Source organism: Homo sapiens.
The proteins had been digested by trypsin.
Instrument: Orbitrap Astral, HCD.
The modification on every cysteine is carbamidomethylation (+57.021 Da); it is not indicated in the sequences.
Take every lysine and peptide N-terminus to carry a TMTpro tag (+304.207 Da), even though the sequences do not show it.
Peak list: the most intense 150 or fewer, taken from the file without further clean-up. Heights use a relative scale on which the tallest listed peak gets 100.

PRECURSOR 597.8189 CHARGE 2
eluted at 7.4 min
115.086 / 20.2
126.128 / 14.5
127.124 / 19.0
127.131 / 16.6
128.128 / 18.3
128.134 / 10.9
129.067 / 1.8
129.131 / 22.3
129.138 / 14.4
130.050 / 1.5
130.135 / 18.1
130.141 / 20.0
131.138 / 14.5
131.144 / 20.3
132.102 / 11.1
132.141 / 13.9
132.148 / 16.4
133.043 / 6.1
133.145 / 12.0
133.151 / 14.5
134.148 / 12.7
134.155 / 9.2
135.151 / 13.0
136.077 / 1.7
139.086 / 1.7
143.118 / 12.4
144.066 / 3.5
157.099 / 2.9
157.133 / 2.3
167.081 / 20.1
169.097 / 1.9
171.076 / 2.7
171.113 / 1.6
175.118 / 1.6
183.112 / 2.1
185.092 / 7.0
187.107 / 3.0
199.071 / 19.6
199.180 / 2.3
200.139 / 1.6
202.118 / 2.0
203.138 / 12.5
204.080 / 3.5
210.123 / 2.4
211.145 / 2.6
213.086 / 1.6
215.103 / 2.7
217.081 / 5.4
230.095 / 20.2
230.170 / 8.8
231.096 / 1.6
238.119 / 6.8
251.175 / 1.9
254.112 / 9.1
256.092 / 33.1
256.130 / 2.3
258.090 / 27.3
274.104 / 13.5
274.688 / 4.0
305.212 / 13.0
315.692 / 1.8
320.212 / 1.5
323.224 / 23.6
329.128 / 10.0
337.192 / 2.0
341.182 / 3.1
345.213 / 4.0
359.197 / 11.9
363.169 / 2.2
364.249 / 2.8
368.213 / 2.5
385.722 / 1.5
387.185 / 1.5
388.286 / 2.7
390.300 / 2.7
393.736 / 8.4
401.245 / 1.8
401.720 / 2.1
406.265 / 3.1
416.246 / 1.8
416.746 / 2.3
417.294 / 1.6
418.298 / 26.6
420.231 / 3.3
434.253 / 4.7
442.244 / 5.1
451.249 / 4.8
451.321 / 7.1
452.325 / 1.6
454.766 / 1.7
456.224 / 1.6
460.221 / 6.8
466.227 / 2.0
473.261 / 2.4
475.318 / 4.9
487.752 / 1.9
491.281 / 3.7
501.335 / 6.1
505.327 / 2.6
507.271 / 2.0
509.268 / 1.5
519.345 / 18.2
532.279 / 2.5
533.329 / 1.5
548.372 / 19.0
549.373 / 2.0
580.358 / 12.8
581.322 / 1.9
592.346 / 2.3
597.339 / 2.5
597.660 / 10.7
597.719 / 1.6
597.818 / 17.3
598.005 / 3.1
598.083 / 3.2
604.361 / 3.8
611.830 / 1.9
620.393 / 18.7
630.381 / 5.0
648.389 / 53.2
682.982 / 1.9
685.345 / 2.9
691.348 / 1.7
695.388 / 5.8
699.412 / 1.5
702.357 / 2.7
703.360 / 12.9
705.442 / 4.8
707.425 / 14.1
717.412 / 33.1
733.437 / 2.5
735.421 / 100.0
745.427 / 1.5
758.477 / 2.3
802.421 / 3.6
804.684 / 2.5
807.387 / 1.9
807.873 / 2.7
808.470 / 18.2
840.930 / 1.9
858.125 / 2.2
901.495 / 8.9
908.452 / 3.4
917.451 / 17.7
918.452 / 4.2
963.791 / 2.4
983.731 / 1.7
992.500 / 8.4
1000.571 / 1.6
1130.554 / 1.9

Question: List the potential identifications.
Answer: LTESPCAL (0.99)

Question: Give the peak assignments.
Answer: 735.421 -> b4, 648.389 -> b3, 717.412 -> b4-18, 418.298 -> b1, 129.131 -> tag reporter, 131.144 -> tag reporter, 130.141 -> tag reporter, 127.124 -> tag reporter, 620.393 -> a3, 128.128 -> tag reporter, 519.345 -> b2, 130.135 -> tag reporter, 597.818 -> prec^2+, 127.131 -> tag reporter, 132.148 -> tag reporter, 133.151 -> tag reporter, 131.138 -> tag reporter, 126.128 -> tag reporter, 129.138 -> tag reporter, 707.425 -> a4, 132.141 -> tag reporter, 135.151 -> tag reporter, 305.212 -> tag ion, 134.148 -> tag reporter, 203.138 -> y2, 133.145 -> tag reporter, 128.134 -> tag reporter, 329.128 -> PCA internal, 134.155 -> tag reporter, 992.500 -> b6, 460.221 -> y4, 501.335 -> b2-18, 133.043 -> immonium C(cam), 630.381 -> b3-18, 390.300 -> a1, 363.169 -> y3